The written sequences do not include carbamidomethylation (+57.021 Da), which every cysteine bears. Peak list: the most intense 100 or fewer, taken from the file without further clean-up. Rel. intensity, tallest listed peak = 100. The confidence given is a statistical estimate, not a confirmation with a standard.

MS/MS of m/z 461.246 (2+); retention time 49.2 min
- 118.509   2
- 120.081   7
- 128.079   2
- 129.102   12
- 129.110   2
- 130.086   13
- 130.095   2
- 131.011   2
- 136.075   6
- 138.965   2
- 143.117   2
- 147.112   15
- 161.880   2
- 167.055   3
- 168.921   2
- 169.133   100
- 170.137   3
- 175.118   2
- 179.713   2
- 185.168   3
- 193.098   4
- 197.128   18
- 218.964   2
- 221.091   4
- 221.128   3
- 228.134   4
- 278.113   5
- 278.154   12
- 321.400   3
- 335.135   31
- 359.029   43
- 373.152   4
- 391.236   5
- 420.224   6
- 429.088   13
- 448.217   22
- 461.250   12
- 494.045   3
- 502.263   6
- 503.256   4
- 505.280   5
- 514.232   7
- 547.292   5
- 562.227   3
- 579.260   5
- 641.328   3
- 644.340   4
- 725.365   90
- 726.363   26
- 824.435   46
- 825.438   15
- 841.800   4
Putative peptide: PVGYNLMK
Reliability: 0.99
Modified residues: none | Formula: C42H68N10O11S | Matched intensity: 77% | Bonds covered: 6 of 7 | Taxon: Homo sapiens | Precursor neutral mass: 920.477 Da | Residues the ladder does not order: G3-Y4
Identified fragments: 147.112 = y1; 278.154 = y2; 391.236 = y3; 505.280 = y4; 725.365 = y6; 824.435 = y7; 197.128 = b2; 644.340 = b6; 129.102 = y1-H2O; 130.086 = y1-NH3; 514.232 = b5-NH3; 169.133 = a2; 461.250 = precursor++; 193.098 = internal GY-CO; 221.091 = internal GY; 228.134 = internal NL; 278.113 = internal YN; 335.135 = internal GYN; 448.217 = internal GYNL; 136.075 = Y immonium; 170.137 = a2 iso1; 726.363 = y6 iso1; 825.438 = y7 iso1

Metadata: The sample is from Homo sapiens. Frag. method: HCD.